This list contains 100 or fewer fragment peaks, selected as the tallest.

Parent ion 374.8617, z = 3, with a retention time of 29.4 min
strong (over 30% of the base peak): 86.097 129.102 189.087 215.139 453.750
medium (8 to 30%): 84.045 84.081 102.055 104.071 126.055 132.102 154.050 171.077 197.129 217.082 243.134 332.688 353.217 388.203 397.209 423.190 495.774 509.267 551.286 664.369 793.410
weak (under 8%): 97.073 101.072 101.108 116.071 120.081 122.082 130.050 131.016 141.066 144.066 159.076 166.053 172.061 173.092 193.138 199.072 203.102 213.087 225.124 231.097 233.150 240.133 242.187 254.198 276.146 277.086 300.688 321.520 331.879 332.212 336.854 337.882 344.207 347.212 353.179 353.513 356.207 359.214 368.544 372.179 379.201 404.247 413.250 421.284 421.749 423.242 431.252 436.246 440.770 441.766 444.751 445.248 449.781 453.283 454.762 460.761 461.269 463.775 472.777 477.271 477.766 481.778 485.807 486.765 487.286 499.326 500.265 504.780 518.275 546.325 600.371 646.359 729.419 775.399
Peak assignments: y1 (166.053), y3 (423.190), y4 (551.286), y4^2+ (276.146), y5 (664.369), y5^2+ (332.688), y7^2+ (453.750), y8^2+ (518.275), b2 (217.082), y2-CH4SO (231.097), y2-H2O (277.086), y4-CH4SO (487.286), y5-CH4SO (600.371), y5-H2O (646.359), y5-CH4SO^2+ (300.688), y7-CH4SO^2+ (421.749), y7-H2O^2+ (444.751), y8-H2O^2+ (509.267), b2-H2O (199.072), a2 (189.087), internal EEL (372.179), internal IKKE (499.326), E-H2O immonium (84.045), K-NH3 immonium (84.081), L/I immonium (86.097), K immonium (101.108), E immonium (102.055)
First choice: SEELIKKEM[+15.9949], 0.85; else SELEIKKEM[+15.9949], 0.10
Two adjacent residues could be the other way round.
Mods: oxidation on M9
Precursor error: -0.5 ppm
Intensity explained: 47%
Cleavages seen: 6 of 8
Taxon: Homo sapiens

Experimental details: The sample was sourced from Homo sapiens. Peptides analyzed as is, no protease digest. Precursors were fragmented using HCD; instrument: Q Exactive.